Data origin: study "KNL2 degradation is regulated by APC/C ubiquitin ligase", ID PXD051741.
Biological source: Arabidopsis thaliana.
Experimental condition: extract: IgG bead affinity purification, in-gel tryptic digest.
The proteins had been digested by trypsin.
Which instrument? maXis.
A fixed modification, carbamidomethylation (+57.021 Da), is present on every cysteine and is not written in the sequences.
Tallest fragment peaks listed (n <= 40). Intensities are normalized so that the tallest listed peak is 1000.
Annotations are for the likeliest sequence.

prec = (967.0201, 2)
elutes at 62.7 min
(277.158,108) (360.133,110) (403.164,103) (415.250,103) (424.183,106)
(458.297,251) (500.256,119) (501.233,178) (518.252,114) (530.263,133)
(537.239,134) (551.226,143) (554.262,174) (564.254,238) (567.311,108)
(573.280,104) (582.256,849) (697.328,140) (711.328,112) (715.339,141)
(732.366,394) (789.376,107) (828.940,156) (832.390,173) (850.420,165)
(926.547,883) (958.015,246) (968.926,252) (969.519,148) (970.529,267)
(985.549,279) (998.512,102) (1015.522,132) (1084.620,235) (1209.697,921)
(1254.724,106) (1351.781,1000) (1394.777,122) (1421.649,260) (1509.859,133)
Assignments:
| m/z | ion |
|---|---|
| 458.30 | y4 |
| 985.55 | y9 |
| 1084.62 | y10 |
| 1254.72 | y12 |
| 1351.78 | y13 |
| 1509.86 | y15 |
| 828.94 | y16^2 |
| 277.16 | b2 |
| 424.18 | b3 |
| 582.26 | b5 |
| 564.25 | b5-H2O |
| 554.26 | a5 |
| 958.02 | precursor-H2O^2 |
| 403.16 | M(ox)GTP internal |
Best match: YLM(ox)GTPGIVALDLDPTLK, probable, 90%
Molecular formula: C88H145N19O27S
Theoretical neutral mass: 1932.0278 Da
Mass error: -1.1 ppm
Cleavages seen: 7 of 17
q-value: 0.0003
Order taken from the database: Y1-L2, G4-T5, G7-I8, A10-D14, P15-K18